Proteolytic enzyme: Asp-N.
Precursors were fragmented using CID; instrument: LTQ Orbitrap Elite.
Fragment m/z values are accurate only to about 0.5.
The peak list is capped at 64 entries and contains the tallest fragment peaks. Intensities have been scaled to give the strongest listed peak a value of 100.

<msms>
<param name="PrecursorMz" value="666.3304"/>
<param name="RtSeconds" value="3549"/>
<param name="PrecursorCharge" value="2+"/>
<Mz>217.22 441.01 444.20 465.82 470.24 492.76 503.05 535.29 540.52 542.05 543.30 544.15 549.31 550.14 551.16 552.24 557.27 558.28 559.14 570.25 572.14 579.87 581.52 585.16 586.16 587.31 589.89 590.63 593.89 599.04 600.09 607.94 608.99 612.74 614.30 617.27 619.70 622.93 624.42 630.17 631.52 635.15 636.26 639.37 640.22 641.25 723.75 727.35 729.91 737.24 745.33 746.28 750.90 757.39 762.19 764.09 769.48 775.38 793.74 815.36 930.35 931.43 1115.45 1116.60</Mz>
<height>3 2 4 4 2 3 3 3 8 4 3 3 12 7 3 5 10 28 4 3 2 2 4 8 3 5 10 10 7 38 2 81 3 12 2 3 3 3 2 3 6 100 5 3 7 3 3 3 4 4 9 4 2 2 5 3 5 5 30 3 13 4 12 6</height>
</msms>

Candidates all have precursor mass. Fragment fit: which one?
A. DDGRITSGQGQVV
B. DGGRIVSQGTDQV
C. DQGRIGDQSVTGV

DDGRITSGQGQVV, labeled A.

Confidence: firm
Peak assignments: 217.22: y2 | 444.20: b4 | 549.31: b11-H2O^2 | 557.27: b5 | 558.28: b11^2 | 570.25: y6-NH3 | 587.31: y6 | 607.94: b12^2 | 640.22: b6-H2O | 727.35: b7-H2O | 745.33: b7 | 746.28: b7 isotope | 757.39: y8-H2O | 775.38: y8 | 930.35: b9 | 931.43: b9 isotope | 1115.45: b11 | 1116.60: b11 isotope